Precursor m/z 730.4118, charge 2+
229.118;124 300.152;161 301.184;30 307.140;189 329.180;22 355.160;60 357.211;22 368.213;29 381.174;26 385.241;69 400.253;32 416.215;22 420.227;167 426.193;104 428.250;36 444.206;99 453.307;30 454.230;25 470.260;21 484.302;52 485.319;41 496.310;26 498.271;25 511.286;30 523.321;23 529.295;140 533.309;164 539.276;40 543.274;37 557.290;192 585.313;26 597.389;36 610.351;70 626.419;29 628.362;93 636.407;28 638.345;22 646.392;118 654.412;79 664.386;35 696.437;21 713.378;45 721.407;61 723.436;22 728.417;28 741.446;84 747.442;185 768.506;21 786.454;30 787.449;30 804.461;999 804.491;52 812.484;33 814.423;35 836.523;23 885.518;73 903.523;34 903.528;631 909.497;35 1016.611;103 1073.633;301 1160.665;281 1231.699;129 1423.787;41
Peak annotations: y2 +C[Carbamidomethyl]K 307.140, y3 +I 420.227, y4 +L 533.309, y5 +L 646.392, y6 +T 747.442, y7 +G 804.461, y8 +V 903.528, y9 +L 1016.611, y10 +G 1073.633, y11 +S 1160.665, y12 +A 1231.699, b2 +DL 229.118, b3 +A 300.152, b5 +SG 444.206, b6 +L 557.290, b8 +VG 713.378, b9 +T 814.423, y7-H2O 786.454, y8-H2O 885.518, y13-NH3 2+ 664.386, b5-H2O 426.193, b6-H2O 539.276, b7-H2O 638.345, b10-H2O 909.497, a6 529.295, prec-H2O 2+ 721.407, internal LASG 329.180, internal SGLV 357.211, internal GTLL 385.241
Ranked matches:
* DLASGLVGTLLIC[Carbamidomethyl]K 99%
PTMs: carbamidomethylation on C13
Monoisotopic mass: 1458.8116 Da
Precursor error: -1.7 ppm
Matched intensity: 78%
Source protein: Coagulation factor VIII-like (f8, A0A8C9ZK44)
Protein positions: 570-583
Order taken from the database: D1-L2, C13-K14

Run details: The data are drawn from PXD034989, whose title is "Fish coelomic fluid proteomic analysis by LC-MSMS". Protease used: trypsin. Acquired on timsTOF Pro.